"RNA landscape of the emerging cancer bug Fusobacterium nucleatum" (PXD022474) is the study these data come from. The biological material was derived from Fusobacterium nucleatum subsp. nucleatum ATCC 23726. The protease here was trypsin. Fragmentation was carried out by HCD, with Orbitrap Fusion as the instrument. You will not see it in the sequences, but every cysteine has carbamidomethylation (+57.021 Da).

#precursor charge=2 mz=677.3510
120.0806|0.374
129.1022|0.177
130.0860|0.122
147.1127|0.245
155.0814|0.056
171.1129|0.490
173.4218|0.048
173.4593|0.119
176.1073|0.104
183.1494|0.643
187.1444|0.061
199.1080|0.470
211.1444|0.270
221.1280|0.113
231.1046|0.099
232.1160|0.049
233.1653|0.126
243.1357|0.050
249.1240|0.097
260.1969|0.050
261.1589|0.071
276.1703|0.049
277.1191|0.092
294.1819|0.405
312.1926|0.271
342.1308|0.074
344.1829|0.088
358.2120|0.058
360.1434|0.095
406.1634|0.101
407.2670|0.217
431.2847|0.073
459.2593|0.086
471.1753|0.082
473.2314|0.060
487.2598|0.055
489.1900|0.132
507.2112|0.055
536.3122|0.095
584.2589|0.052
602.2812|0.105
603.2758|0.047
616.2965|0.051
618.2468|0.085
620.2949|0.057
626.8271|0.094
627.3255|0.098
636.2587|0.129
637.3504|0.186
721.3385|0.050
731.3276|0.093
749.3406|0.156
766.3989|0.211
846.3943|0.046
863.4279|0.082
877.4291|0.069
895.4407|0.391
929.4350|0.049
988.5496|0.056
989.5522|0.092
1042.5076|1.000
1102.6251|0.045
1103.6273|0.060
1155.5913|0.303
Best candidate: TPIFEETELFK, probability 99%
Intensity explained: 76%; Bonds covered: 10 of 10; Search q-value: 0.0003; Taxon: Fusobacterium nucleatum; Residues whose order the peaks leave open: none
Peaks accounted for: 1042.51 y8; 183.15 internal PI-CO; 171.11 a2; 199.11 b2; 294.18 y2; 895.44 y7; 120.08 F immonium; 1155.59 y9; 312.19 b3; 211.14 internal PI; 147.11 y1; 407.27 y3; 766.40 y6; 637.35 y5; 129.10 y1-H2O; 233.17 internal IF-CO; 130.09 y1-NH3; 406.16 internal FEE; 627.33 y10^2+ M+1; 249.12 internal FE-CO; 536.31 y4; 360.14 internal EET; 626.83 y10^2+; 277.12 internal FE; 344.18 internal TEL; 459.26 b4; 342.13 internal EET-H2O; 261.16 internal IF; 877.43 y7-H2O; 358.21 internal PIF; 507.21 internal FEET; 616.30 internal PIFEE; 243.14 internal EL; 276.17 y2-H2O; 929.44 b8-H2O